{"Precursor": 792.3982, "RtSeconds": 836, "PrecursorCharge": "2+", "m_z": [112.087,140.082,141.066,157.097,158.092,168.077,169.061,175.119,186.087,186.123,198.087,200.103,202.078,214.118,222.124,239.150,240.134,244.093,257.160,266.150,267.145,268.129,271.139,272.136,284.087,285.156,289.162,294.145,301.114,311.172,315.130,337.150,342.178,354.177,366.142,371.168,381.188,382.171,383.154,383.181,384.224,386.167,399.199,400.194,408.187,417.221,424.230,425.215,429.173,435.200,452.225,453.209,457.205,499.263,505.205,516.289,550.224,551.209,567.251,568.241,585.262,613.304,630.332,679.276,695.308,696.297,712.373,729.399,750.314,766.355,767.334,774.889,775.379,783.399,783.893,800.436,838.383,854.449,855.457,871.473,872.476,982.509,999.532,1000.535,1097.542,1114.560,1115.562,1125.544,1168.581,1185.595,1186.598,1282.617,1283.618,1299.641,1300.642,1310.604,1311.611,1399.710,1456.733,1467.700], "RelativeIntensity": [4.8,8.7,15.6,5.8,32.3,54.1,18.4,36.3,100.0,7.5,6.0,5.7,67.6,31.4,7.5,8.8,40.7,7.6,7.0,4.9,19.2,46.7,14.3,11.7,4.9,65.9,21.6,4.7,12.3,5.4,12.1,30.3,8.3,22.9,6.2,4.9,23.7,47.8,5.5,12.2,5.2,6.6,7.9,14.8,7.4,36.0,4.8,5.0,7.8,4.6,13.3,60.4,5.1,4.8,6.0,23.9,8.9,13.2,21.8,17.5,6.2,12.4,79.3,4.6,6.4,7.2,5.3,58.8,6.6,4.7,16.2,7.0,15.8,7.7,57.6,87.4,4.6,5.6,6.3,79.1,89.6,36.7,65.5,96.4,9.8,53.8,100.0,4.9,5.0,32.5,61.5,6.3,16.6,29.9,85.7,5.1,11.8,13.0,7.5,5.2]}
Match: QGVNADQAAVNVQNR (0.99)
Modifications: none
Calculated mass: 1582.7812 Da
Mass error: +0.4 ppm
Explained intensity: 61%
Backbone bonds with an ion: 13 of 14
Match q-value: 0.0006
Neutral mass: 1582.782 Da
Annotation:
175.119 → y1
289.162 → y2
417.221 → y3
516.289 → y4
630.332 → y5
729.399 → y6
800.436 → y7
871.473 → y8
999.532 → y9
1114.560 → y10
1185.595 → y11
1299.641 → y12
186.087 → b2
285.156 → b3
399.199 → b4
585.262 → b6
272.136 → y2-NH3
400.194 → y3-NH3
499.263 → y4-NH3
613.304 → y5-NH3
712.373 → y6-NH3
854.449 → y8-NH3
982.509 → y9-NH3
1097.542 → y10-NH3
1282.617 → y12-NH3
168.077 → b2-H2O
169.061 → b2-NH3
267.145 → b3-H2O
268.129 → b3-NH3
381.188 → b4-H2O
382.171 → b4-NH3
452.225 → b5-H2O
453.209 → b5-NH3
567.251 → b6-H2O
568.241 → b6-NH3
695.308 → b7-H2O
696.297 → b7-NH3
767.334 → b8-NH3
158.092 → a2
257.160 → a3
783.399 → precursor-H2O++
157.097 → int(GV)
186.123 → int(VN-CO)
200.103 → int(QA)
214.118 → int(VN)
244.093 → int(DQ)
271.139 → int(GVN)
301.114 → int(NAD)
315.130 → int(ADQ)
342.178 → int(NVQ)
384.224 → int(AVNV)
386.167 → int(ADQA)
429.173 → int(NADQ)
112.087 → R-NH3 immonium

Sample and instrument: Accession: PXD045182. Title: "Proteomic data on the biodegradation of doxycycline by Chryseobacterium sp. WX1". Biological source: Chryseobacterium sp. P567. Sample details: strain: WX1; material: cells; time: 24 h; medium: doxycycline degradation medium. Proteolysis: trypsin. Data were collected with HCD fragmentation on Orbitrap Exploris 480.